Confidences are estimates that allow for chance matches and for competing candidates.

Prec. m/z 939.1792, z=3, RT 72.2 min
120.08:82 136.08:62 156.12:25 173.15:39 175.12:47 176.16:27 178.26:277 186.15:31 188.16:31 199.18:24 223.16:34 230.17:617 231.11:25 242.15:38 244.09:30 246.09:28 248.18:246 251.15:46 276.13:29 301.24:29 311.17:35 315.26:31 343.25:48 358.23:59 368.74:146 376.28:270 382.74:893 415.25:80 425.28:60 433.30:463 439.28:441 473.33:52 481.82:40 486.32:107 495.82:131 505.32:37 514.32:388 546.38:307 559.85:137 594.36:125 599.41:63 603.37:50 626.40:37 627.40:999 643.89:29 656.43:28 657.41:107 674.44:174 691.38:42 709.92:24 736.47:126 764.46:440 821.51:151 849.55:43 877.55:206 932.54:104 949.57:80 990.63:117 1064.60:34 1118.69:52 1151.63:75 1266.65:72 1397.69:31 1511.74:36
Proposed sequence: (+229.16)-QGVLHLLQSVNMDSDQFQLGK(+229.16)
P(correct): 0.99
Elemental formula: C118[13C]8H205N31[15N]2O37S
Bond coverage: 20 of 20
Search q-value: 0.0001
Precursor neutral mass: 2814.516 Da
Order not fixed by the main ion series: none
Assignments: y1 (376.28) | y2 (433.30) | y3 (546.38) | y4 (674.44) | y5 (821.51) | y6 (949.57) | y7 (1064.60) | y8 (1151.63) | y9 (1266.65) | y10 (1397.69) | y11 (1511.74) | b1 (358.23) | b2 (415.25) | b3 (514.32) | b4 (627.40) | b5 (764.46) | b5^2 (382.74) | b6 (877.55) | b6^2 (439.28) | b7 (990.63) | b7^2 (495.82) | b8 (1118.69) | b8^2 (559.85) | b9^2 (603.37) | b11^2 (709.92) | y4-H2O (656.43) | y4-NH3 (657.41) | y6-NH3 (932.54) | b9-H2O^2 (594.36) | b10-H2O^2 (643.89) | a3 (486.32) | a4 (599.41) | a5 (736.47) | a6 (849.55) | int. LH-CO (223.16) | int. LQ (242.15) | int. DQ (244.09) | int. NM (246.09) | int. LH (251.15) | int. QF (276.13) | immonium F (120.08) | whole tag (230.17)

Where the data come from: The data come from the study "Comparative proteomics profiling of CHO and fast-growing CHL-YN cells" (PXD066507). Origin (species): Cricetulus griseus. Recorded for this sample: tmt channels: CHO-K1-IgG cells, CHL-YN-IgG cells, lung tissue (triplicates); fraction: 24. Proteins were proteolysed with trypsin. MS instrument: Orbitrap Fusion Lumos | fragmentation: HCD.